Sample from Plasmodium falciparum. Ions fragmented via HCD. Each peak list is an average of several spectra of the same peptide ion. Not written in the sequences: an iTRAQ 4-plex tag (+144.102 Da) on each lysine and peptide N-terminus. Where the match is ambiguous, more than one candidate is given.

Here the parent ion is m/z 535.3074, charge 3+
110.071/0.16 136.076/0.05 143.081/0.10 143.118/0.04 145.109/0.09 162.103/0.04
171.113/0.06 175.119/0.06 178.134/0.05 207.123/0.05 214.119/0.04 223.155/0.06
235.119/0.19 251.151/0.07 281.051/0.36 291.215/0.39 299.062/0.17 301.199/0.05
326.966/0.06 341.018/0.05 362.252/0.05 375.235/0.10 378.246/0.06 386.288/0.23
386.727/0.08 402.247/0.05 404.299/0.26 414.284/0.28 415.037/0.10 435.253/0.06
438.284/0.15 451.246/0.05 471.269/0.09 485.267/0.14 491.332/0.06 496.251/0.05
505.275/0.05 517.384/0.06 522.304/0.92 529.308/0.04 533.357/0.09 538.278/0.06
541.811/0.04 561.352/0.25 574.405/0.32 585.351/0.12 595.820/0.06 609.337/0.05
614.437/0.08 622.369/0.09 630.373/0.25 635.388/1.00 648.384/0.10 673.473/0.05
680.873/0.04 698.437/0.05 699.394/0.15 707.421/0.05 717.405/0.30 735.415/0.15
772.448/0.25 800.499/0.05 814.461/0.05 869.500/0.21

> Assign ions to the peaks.
110.071 → imm H
143.118 → internal GL-CO
145.109 → intact tag
171.113 → internal GL
175.119 → y1
207.123 → internal PH-CO
223.155 → internal HI-CO
235.119 → internal PH
251.151 → internal HI
301.199 → b2
375.235 → y3
386.288 → a3
386.727 → y6^2
414.284 → b3
435.253 → y7^2
485.267 → b8^2
505.275 → y4-NH3
522.304 → y4
529.308 → p-H2O^3
533.357 → a4
541.811 → b9^2
561.352 → b4
595.820 → y10^2
630.373 → b5-H2O
635.388 → y5
648.384 → b5
680.873 → y12^2
707.421 → a6
717.405 → b6-H2O
735.415 → b6
772.448 → y6
814.461 → b7-H2O
869.500 → y7

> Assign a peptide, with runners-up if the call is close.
{"VGLFSSPHIFSLR": "99%"}

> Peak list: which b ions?
b2, b3, b4, b5, b6, b8 and b9.

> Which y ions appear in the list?
y1, y3, y4, y5, y6, y7, y10 and y12.

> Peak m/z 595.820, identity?
The peak at m/z 595.820 is assigned to y10^2, which represents the last 10 residues (FSSPHIFSLR), charge 2+.